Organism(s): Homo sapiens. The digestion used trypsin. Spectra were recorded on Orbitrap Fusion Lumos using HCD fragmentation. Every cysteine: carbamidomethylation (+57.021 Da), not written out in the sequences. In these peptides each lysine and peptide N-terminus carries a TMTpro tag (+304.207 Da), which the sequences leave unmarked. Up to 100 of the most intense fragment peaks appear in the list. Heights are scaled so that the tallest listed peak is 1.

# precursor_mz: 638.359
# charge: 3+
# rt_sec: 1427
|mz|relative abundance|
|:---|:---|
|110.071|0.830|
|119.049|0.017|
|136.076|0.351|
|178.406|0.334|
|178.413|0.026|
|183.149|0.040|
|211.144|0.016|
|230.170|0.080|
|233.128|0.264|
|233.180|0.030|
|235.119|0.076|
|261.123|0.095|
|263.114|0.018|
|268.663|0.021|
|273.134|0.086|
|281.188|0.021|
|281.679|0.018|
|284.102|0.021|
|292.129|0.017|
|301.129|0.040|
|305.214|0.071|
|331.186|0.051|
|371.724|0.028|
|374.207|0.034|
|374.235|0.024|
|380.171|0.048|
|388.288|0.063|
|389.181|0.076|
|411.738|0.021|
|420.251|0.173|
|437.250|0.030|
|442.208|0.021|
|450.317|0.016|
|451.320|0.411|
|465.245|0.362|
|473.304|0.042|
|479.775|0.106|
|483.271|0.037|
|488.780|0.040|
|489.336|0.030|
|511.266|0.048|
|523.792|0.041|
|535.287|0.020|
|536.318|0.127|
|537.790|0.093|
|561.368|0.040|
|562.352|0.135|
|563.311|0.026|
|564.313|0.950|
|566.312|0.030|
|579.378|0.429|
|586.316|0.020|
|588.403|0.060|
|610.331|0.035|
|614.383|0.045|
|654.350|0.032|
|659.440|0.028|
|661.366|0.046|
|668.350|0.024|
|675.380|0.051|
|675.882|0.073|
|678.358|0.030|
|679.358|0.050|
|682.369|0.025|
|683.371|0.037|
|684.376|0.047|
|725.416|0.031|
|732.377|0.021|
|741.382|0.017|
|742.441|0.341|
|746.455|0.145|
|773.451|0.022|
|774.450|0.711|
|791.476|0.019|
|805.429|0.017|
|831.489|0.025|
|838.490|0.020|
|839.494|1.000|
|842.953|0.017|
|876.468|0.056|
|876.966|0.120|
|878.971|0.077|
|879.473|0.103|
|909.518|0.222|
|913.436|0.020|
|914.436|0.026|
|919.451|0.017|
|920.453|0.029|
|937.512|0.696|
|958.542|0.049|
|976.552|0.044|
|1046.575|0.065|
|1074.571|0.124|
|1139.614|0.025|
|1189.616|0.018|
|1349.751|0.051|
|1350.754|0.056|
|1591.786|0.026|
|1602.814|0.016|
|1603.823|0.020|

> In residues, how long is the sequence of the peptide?
10 amino acid residues.

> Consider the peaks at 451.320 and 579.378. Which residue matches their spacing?
The interval measures 128.058 and matches glutamine (Q), residue mass 128.059.

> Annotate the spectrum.
* 451.320 = y1 +K
* 579.378 = y2 +Q
* 742.441 = y3 +Y
* 371.724 = y3(2+)
* 839.494 = y4 +P
* 420.251 = y4(2+)
* 976.552 = y5 +H
* 488.780 = y5(2+)
* 1139.614 = y6 +Y
* 1349.751 = y8 +PL
* 675.380 = y8(2+)
* 465.245 = b1 +C
* 564.313 = b2 +V
* 661.366 = b3 +P
* 774.450 = b4 +L
* 937.512 = b5 +Y
* 1074.571 = b6 +H
* 537.790 = b6(2+)
* 586.316 = b7(2+) +P
* 561.368 = y2-18
* 562.352 = y2-17
* 281.679 = y2-17(2+)
* 725.416 = y3-17
* 411.738 = y4-17(2+)
* 437.250 = a1
* 536.318 = a2
* 746.455 = a4
* 909.518 = a5
* 1046.575 = a6
* 183.149 = int. PL-28
* 211.144 = int. PL
* 233.128 = int. PY-28
* 235.119 = int. HP
* 261.123 = int. PY
* 273.134 = int. YH-28
* 292.129 = int. YQ
* 301.129 = int. YH
* 374.207 = int. PLY
* 389.181 = int. PYQ
* 511.266 = int. PLYH
* 110.071 = immonium H
* 136.076 = immonium Y
* 305.214 = tag ion
* 675.882 = y8(2+) 13C
* 1350.754 = y8 13C

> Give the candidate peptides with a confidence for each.
CVPLYHPYQK
Estimated probability: 0.99

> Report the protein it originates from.
General transcription factor 3C polypeptide 4 (GTF3C4, Q9UKN8), residues 376 to 385.

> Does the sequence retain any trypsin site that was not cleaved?
Zero.

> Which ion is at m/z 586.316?
m/z 586.316 = b7(2+); the first 7 residues (CVPLYHP), charge 2+.

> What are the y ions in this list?
y1, y2, y3, y4, y5, y6 and y8.